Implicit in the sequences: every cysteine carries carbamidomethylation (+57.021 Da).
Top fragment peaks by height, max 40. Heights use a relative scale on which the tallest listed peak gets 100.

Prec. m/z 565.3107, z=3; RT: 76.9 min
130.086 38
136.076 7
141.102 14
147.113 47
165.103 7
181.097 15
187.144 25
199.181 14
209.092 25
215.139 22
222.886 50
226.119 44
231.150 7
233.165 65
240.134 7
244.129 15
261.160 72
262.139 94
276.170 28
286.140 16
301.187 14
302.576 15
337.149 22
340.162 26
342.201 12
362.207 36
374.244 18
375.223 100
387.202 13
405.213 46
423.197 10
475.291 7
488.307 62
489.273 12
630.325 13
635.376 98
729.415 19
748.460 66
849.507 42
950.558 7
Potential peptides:
#1 FKEPQNTTLFILDK 0.99
Modified residues: none | Elemental formula: C79H124N18O23 | Monoisotopic mass: 1692.9087 Da | Precursor mass error: +0.9 ppm | Explained intensity: 81% | Bond coverage: 11 of 13 | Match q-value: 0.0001 | Protein match: Uncharacterized protein At4g01050 family (KK1_002305, A0A151SMS0) | Precursor neutral mass: 1692.910 Da | Residues the ladder does not order: F1-K2, P4-Q5
Peak assignments: 147.11 [y1 +K] | 262.14 [y2 +D] | 375.22 [y3 +L] | 488.31 [y4 +I] | 635.38 [y5 +F] | 748.46 [y6 +L] | 849.51 [y7 +T] | 950.56 [y8 +T] | 276.17 [b2 +FK] | 405.21 [b3 +E] | 630.33 [b5 +PQ] | 130.09 [y1-NH3] | 244.13 [y2-H2O] | 387.20 [b3-H2O] | 187.14 [TL-CO internal] | 215.14 [TL internal] | 226.12 [PQ internal] | 233.17 [LF-CO internal] | 261.16 [LF internal] | 340.16 [PQN internal] | 342.20 [ILD internal] | 362.21 [TLF internal] | 374.24 [LFI internal] | 475.29 [TLFI internal] | 489.27 [FILD internal]

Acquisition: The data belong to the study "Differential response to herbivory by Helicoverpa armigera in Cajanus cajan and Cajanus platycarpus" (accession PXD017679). The sample analysed here came from Cajanus cajan. The digesting enzyme was trypsin. Data acquired on Q Exactive HF.